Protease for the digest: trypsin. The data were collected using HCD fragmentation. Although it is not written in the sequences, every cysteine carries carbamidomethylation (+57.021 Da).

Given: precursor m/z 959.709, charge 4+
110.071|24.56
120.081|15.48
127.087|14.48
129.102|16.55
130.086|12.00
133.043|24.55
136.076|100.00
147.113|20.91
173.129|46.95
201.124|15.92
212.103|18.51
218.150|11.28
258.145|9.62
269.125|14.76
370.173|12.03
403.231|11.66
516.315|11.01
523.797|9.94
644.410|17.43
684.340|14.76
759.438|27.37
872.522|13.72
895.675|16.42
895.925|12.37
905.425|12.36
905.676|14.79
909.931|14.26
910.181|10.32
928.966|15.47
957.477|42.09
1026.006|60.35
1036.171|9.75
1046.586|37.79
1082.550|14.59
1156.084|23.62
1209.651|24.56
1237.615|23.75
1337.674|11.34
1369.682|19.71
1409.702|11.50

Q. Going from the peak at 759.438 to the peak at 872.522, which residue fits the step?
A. The residue matching the gap of 113.084 is leucine or isoleucine (L/I), residue mass 113.084.

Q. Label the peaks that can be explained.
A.
* 147.113 = y1
* 218.150 = y2
* 403.231 = y4
* 516.315 = y5
* 644.410 = y6
* 759.438 = y7
* 872.522 = y8
* 1046.586 = y10
* 523.797 = y10^2+
* 1209.651 = y11
* 1369.682 = y12
* 928.966 = y16^2+
* 957.477 = y17^2+
* 1026.006 = y18^2+
* 684.340 = y18^3+
* 1082.550 = y19^2+
* 1156.084 = y20^2+
* 1237.615 = y21^2+
* 1337.674 = y23^2+
* 1409.702 = y25^2+
* 1036.171 = y28^3+
* 201.124 = b2
* 258.145 = b3
* 129.102 = y1-H2O
* 130.086 = y1-NH3
* 173.129 = a2
* 212.103 = internal PN
* 269.125 = internal GPN
* 370.173 = internal GPNT
* 110.071 = imm. H
* 120.081 = imm. F
* 133.043 = imm. C(cam)
* 136.076 = imm. Y

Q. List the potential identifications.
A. SLGPNTCSSNGSSLYFIHGPNLYCYSSIDKLNAAK
How sure: 99%

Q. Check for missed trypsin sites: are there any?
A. The count is 1, after K30.